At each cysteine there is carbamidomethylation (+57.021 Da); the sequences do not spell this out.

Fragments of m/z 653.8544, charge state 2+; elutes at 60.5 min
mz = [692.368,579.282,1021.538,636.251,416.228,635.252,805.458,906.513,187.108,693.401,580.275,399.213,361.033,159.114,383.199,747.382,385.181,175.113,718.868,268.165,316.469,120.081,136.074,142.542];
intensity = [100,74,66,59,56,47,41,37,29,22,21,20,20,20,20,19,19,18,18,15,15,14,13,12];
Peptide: VSVDTLLYPGSR
Estimated probability: 99%
Elemental formula: C58H95N15O19 | Calculated monoisotopic mass: 1305.6929 Da | Precursor error: +1.1 ppm | Share of listed intensity explained: 61% | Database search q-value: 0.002 | Neutral mass: 1305.694 Da | Order not fixed by the main ion series: V1-S2, P9-R12
Assigned peaks:
| m/z | ion |
|---|---|
| 136.074 | Imm-Y |
| 159.114 | a2 |
| 187.108 | b2 |
| 268.165 | b3-H2O |
| 383.199 | b4-H2O |
| 416.228 | y4 |
| 579.282 | y5 |
| 692.368 | y6 |
| 805.458 | y7 |
| 906.513 | y8 |
| 1021.538 | y9 |

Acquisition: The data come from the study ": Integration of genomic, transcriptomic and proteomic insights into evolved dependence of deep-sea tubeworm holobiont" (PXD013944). Sample details: organism: Paraescarpia echinospica with endosymbiont; material: trophosome; setting: deep-sea cold seep. Digestion: trypsin. The data come from LTQ Orbitrap.